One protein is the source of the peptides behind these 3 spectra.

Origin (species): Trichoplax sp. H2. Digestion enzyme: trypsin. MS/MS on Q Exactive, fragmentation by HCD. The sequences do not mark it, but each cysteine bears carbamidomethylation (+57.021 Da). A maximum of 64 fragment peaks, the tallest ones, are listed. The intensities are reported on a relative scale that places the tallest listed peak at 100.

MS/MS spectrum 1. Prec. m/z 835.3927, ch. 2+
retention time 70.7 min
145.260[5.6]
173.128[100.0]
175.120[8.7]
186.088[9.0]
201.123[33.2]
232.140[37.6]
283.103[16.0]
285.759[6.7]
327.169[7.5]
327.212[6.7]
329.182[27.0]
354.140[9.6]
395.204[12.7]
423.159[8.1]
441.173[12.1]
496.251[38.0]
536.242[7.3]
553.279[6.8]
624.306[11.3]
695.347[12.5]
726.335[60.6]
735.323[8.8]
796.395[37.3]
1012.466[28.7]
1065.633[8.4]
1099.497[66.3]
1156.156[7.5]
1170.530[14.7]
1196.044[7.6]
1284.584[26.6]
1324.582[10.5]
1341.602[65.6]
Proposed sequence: SIQGNASSETAQTYGR
Reliability: very high
Matched peaks: a2 (173.128), y1 (175.120), QG internal (186.088), b2 (201.123), y2 (232.140), b3 (329.182), y3 (395.204), y4 (496.251), b6-H2O (553.279), y5 (624.306), y6 (695.347), y14-H2O++ (726.335), y7 (796.395), y9 (1012.466), y10 (1099.497), y11 (1170.530), y12 (1284.584), y13-NH3 (1324.582), y13 (1341.602)

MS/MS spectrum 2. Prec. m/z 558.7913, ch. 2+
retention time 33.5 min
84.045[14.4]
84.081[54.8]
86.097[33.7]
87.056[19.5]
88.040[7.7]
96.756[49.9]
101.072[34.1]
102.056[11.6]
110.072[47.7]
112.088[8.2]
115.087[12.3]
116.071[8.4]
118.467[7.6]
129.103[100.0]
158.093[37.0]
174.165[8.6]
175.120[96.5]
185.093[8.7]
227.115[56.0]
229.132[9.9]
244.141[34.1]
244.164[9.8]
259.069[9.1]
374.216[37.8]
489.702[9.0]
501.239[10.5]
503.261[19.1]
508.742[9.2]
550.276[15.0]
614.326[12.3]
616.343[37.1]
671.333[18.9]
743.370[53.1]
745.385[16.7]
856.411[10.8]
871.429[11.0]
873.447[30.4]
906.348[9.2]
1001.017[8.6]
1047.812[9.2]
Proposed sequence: SRQEIEQAR
Reliability: very high
Matched peaks: imm E-H2O (84.045), imm L/I (86.097), imm Q (101.072), imm E (102.056), imm R-NH3 (112.088), y1-NH3 (158.093), y1 (175.120), b2-NH3 (227.115), y2-NH3 (229.132), b2 (244.141), y3 (374.216), b4 (501.239), y4 (503.261), prec-NH3++ (550.276), b5 (614.326), y5 (616.343), b6 (743.370), y6 (745.385), y7-NH3 (856.411), b7 (871.429), y7 (873.447)

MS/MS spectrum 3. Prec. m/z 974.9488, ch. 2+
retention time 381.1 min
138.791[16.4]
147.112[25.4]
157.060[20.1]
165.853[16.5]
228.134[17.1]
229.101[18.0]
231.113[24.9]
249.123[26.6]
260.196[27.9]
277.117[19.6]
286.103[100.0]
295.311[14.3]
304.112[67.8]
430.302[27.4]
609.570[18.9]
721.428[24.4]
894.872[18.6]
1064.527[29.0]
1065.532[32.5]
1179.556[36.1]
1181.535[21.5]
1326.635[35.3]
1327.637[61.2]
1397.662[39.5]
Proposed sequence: SSEFTAFDDNNGSFGILK
Reliability: very high
Matched peaks: y1 (147.112), b2-H2O (157.060), FT-H2O internal (231.113), FT internal (249.123), y2 (260.196), EF internal (277.117), b3-H2O (286.103), b3 (304.112), y4 (430.302), y7 (721.428), y10 (1064.527), y10 iso1 (1065.532), y11 (1179.556), y12 (1326.635), y13 (1397.662)

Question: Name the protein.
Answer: Acyl-CoA dehydrogenase family member 11 (TRIADDRAFT_22230, B3RRY6, Trichoplax adhaerens).

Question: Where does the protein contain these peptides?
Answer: SIQGNASSETAQTYGR (326-341), SSEFTAFDDNNGSFGILK (358-375), SRQEIEQAR (674-682).

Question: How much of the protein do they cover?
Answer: 6%, that is 43 of 774 residues.